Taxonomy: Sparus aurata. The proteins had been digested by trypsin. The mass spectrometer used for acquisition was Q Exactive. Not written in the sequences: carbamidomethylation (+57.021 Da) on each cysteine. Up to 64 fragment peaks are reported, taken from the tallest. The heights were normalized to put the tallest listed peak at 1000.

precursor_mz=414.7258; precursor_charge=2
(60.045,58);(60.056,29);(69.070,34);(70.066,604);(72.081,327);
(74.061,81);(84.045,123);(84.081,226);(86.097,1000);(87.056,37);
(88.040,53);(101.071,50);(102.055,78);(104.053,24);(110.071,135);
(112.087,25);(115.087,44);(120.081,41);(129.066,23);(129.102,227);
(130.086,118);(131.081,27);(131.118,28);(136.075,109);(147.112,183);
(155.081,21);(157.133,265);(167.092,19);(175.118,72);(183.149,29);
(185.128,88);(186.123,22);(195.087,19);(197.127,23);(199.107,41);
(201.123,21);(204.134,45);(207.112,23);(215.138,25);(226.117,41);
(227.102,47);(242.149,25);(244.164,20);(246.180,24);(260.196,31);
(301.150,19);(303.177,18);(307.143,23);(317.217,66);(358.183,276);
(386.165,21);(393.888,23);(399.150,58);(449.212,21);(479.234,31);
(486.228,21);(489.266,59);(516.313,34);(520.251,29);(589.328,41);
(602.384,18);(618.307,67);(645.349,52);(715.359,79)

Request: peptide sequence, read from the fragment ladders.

The 2+ precursor at m/z 414.7258 corresponds to a neutral mass of 827.437 Da.

y series read C-terminus first; origin at water plus a proton (19.018):
y1 147.112: +128.094 = K
y2 204.134: +57.022 = G
y3 317.217: +113.083 = L/I
y5 489.266: +172.049 = a gap (could be D + G, in either order)
y6 618.307: +129.041 = E
y7 715.359: +97.052 = P
MH+ exceeds the last y ion by 113.09, corresponding to L/I

Together the steps give LPE[gap 172.049]LGK, with each open stretch written as its mass. Any L could be I.

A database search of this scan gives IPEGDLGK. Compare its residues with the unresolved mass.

GD weighs 172.048, for the gap of 172.049.
Whole peptide: calculated 827.439 Da, measured 827.437.

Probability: 0.99
Marked peaks:
147.112	y1
204.134	y2
317.217	y3
489.266	y5
618.307	y6
715.359	y7
358.183	y7++
129.102	y1-H2O
130.086	y1-NH3
186.123	y2-H2O
183.149	a2
199.107	internal PE-CO
227.102	internal PE
399.150	internal PEGD
70.066	immonium P
84.045	immonium E-H2O
84.081	immonium K-NH3
86.097	immonium L/I
88.040	immonium D
102.055	immonium E